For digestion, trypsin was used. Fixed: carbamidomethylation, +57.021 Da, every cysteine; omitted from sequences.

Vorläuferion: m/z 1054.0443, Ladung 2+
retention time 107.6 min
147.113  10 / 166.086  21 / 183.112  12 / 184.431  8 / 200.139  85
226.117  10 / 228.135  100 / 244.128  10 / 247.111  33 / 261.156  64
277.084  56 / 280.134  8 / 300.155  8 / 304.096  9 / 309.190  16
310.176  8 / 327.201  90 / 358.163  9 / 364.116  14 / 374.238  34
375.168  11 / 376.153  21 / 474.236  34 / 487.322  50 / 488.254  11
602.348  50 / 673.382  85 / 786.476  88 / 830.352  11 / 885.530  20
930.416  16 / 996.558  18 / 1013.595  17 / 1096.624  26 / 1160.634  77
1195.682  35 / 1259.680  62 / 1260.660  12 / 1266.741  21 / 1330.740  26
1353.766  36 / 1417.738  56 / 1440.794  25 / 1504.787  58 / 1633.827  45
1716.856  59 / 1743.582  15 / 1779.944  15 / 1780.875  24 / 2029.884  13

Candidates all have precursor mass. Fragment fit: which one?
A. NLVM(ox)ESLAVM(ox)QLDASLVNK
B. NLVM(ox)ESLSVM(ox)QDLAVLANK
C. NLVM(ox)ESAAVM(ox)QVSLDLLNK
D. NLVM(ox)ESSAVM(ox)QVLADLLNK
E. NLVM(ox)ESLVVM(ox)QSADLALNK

Answer: D

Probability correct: 0.99
Ions assigned: 147.113 is y1, 261.156 is y2, 374.238 is y3, 487.322 is y4, 602.348 is y5, 673.382 is y6, 786.476 is y7, 885.530 is y8, 1013.595 is y9, 1160.634 is y10, 1259.680 is y11, 1330.740 is y12, 1504.787 is y14, 1633.827 is y15, 1780.875 is y16, 228.135 is b2, 327.201 is b3, 474.236 is b4, 244.128 is y2-NH3, 996.558 is y9-NH3, 1266.741 is y12-CH4SO, 1353.766 is y13-CH4SO, 1440.794 is y14-CH4SO, 309.190 is b3-H2O, 310.176 is b3-NH3, 930.416 is b9-NH3, 200.139 is a2, 247.111 is int VM(ox), 277.084 is int M(ox)E, 300.155 is int LAD, 364.116 is int M(ox)ES, 375.168 is int VM(ox)Q, 376.153 is int VM(ox)E, 488.254 is int M(ox)QVL